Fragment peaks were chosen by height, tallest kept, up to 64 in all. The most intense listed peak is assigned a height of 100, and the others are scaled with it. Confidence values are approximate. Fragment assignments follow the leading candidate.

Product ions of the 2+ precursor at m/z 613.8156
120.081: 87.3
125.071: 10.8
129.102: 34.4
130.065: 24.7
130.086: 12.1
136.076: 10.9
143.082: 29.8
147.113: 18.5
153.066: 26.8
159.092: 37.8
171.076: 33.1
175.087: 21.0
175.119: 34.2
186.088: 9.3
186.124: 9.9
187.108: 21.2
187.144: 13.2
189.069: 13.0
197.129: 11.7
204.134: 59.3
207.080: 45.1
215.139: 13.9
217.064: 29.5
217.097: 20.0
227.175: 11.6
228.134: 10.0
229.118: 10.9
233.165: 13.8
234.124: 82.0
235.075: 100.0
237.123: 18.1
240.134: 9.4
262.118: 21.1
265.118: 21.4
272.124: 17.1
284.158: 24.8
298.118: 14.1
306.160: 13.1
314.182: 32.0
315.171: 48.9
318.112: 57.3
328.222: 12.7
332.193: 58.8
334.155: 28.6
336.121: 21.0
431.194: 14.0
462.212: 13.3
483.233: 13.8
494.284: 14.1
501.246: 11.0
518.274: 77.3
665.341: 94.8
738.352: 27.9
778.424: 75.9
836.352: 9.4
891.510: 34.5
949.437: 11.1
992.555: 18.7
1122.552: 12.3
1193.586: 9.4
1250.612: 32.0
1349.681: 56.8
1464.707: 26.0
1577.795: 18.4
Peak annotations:
147.113 → y1 +K
204.134 → y2 +G
332.193 → y3 +Q
518.274 → y4 +W
665.341 → y5 +F
778.424 → y6 +L
891.510 → y7 +L
992.555 → y8 +T
235.075 → b2 +M(+15.99)S
336.121 → b3 +T
129.102 → y1-H2O
130.086 → y1-NH3
186.124 → y2-H2O
187.108 → y2-NH3
314.182 → y3-H2O
501.246 → y4-NH3
171.076 → b2-CH4SO
217.064 → b2-H2O
272.124 → b3-CH4SO
318.112 → b3-H2O
431.194 → b4-H2O
207.080 → a2
186.088 → QG internal
187.144 → TL-CO internal
197.129 → TL-H2O internal
215.139 → TL internal
227.175 → LL internal
306.160 → FW-CO internal
328.222 → TLL internal
334.155 → FW internal
462.212 → FWQ internal
120.081 → imm F
159.092 → imm W
Peptide: M(+15.99)STLLFWQGK
Estimated probability: 99%
Modifications: oxidation on M1
Calculated mass: 1225.6165 Da
Precursor mass error: +0.1 ppm
Explained intensity: 62%
Bond coverage: 8 of 9
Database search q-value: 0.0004
Measured neutral mass: 1225.617 Da

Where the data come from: The study covers Spodoptera frugiperda and Trichoplusia ni. Experimental condition: strain: Sf21; material: cells; extract: tryptic peptides, high pH reversed-phase prefractionated; method: MaxQuant Andromeda peak list, HCD FTMS. Digestion of the proteins employed trypsin. These are deconvoluted peaks, so an ion of higher charge, the precursor included, can appear at its 1+ m/z.